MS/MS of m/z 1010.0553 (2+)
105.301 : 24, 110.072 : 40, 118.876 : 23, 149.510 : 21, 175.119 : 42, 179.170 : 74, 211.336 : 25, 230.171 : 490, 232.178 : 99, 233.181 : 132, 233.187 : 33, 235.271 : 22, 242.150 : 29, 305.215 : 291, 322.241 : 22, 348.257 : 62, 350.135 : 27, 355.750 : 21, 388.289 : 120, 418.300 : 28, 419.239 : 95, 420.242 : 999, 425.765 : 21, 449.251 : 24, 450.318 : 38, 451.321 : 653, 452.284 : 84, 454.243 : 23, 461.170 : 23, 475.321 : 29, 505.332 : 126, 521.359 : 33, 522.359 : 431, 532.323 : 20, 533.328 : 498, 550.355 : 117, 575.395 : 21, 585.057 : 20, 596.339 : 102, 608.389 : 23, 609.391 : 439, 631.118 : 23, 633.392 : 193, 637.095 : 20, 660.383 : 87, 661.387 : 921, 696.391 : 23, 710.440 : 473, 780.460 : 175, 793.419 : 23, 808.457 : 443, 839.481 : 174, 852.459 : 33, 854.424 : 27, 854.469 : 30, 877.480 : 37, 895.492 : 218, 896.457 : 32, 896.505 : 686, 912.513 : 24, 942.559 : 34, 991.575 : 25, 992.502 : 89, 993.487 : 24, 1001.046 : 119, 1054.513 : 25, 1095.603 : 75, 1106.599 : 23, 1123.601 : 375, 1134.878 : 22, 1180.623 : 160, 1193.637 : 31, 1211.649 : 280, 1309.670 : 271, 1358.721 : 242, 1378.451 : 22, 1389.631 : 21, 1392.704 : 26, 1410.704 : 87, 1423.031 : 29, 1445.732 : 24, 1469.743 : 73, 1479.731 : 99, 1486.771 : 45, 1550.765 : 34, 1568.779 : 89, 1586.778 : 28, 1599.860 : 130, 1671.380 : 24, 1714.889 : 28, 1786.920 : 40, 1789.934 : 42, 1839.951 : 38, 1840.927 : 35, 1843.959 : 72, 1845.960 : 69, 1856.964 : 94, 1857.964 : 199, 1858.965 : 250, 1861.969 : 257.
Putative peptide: [TMTpro]-DLQFSDIGETSAK[TMTpro]
How sure: confident, 99%
Mods: a TMTpro tag on the N-terminus and a TMTpro tag on K13; Chemical formula: C76[13C]14H145N17[15N]4O30; Calculated monoisotopic mass: 2018.0817 Da; Error: +7.1 ppm; Cleavages seen: 11 of 12; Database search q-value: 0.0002; Precursor neutral mass: 2018.096 Da
Annotation: y1 = 451.321 | y2 = 522.359 | y3 = 609.391 | y4 = 710.440 | y5 = 839.481 | y6 = 896.505 | y9 = 1211.649 | y10 = 1358.721 | y11 = 1486.771 | y12 = 1599.860 | b1 = 420.242 | b2 = 533.328 | b3 = 661.387 | b4 = 808.457 | b5 = 895.492 | b7 = 1123.601 | b8 = 1180.623 | b9 = 1309.670 | b10 = 1410.704 | b12 = 1568.779 | y7-H2O = 991.575 | y8-H2O = 1106.599 | y9-H2O = 1193.637 | y11-NH3 = 1469.743 | b5-H2O = 877.480 | b6-H2O = 992.502 | b6-NH3 = 993.487 | b10-H2O = 1392.704 | b11-H2O = 1479.731 | b12-H2O = 1550.765 | a2 = 505.332 | a3 = 633.392 | a4 = 780.460 | a7 = 1095.603 | p-H2O^2 = 1001.046 | int(LQ) = 242.150 | int(FSD) = 350.135 | cleaved tag = 305.215

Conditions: Biological source: Mus musculus. Recorded for this sample: material: heart tissue; fraction: 31. Enzyme used for proteolysis: trypsin. Spectra were acquired by HCD fragmentation; the instrument was Q Exactive HF.